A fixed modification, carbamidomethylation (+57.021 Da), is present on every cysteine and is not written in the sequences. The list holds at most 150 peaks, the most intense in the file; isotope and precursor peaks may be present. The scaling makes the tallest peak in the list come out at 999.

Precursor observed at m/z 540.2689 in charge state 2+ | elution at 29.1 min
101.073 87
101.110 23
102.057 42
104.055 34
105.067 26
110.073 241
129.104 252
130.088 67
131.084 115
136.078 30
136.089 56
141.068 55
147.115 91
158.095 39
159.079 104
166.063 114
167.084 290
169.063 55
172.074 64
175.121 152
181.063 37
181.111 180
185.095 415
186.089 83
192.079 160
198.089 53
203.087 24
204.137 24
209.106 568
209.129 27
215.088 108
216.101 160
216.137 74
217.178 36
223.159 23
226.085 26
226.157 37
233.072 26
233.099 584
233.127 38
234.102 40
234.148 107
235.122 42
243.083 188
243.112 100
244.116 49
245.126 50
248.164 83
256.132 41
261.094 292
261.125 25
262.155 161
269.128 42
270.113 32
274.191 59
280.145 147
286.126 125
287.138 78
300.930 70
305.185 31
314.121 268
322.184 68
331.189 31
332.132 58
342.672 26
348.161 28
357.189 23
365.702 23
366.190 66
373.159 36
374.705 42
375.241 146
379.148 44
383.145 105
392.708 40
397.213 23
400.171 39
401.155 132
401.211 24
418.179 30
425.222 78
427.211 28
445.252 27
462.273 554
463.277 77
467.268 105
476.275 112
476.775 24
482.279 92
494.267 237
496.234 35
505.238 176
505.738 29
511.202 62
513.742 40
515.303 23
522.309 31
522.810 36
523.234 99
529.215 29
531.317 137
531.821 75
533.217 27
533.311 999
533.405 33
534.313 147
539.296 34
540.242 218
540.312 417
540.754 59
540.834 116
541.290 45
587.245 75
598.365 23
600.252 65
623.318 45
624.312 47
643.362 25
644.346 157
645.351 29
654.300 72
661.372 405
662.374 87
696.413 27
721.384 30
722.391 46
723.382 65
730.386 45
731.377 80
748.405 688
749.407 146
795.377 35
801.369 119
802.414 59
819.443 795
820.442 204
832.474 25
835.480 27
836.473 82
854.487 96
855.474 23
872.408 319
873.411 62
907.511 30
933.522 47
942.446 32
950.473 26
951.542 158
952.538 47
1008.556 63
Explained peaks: 175.121 (y1), 262.155 (y2), 375.241 (y3), 462.273 (y4), 533.311 (y5), 661.372 (y6), 331.189 (y6^2+), 748.405 (y7), 374.705 (y7^2+), 819.443 (y8), 261.094 (b2), 332.132 (b3), 158.095 (y1-NH3), 245.126 (y2-NH3), 515.303 (y5-H2O), 643.362 (y6-H2O), 644.346 (y6-NH3), 322.184 (y6-H2O^2+), 731.377 (y7-NH3), 365.702 (y7-H2O^2+), 366.190 (y7-NH3^2+), 802.414 (y8-NH3), 243.083 (b2-H2O), 314.121 (b3-H2O), 401.155 (b4-H2O), 529.215 (b5-H2O), 600.252 (b6-H2O), 102.057 (a1), 233.099 (a2), 131.084 (int. AS-CO), 141.068 (int. AS-H2O), 159.079 (int. AS), 198.089 (int. SQ-H2O), 203.087 (int. MA), 216.101 (int. SQ), 269.128 (int. ASQ-H2O), 287.138 (int. ASQ), 418.179 (int. MASQ), 101.073 (imm Q), 104.055 (imm M), 234.102 (a2 13C), 463.277 (y4 13C), 534.313 (y5 13C), 645.351 (y6-NH3 13C), 662.374 (y6 13C), 749.407 (y7 13C), 820.442 (y8 13C)
Best candidate: EMASQASLSR
Certainty: very strong, 99%
Competing matches: none
PTMs: none
Calculated monoisotopic mass: 1078.5077 Da
Precursor error: +14.4 ppm
Explained intensity: 48%
Cleavages seen: 8 of 9
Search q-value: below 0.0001
Source protein: Cellulose synthase (CKN69_04575, A0A7Z8CZB3)
Taxon: Carnobacterium divergens
Measured neutral mass: 1078.523 Da
Probably co-isolated: AHAFCPYSK, charge 2, m/z 540.76; its peaks: 147.115 (y1), 209.106 (b2), 234.148 (y2), 280.145 (b3), 397.213 (y3), 427.211 (b4), 494.267 (y4), 587.245 (b5), 654.300 (y5), 801.369 (y6), 872.408 (y7)

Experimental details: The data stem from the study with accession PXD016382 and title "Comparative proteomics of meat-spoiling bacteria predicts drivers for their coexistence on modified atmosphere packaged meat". Recorded for this sample: material: bacterial cells; medium: meat simulation medium; time: exponential growth phase. Protein cleavage by trypsin. Data were collected with HCD fragmentation on Q Exactive HF-X.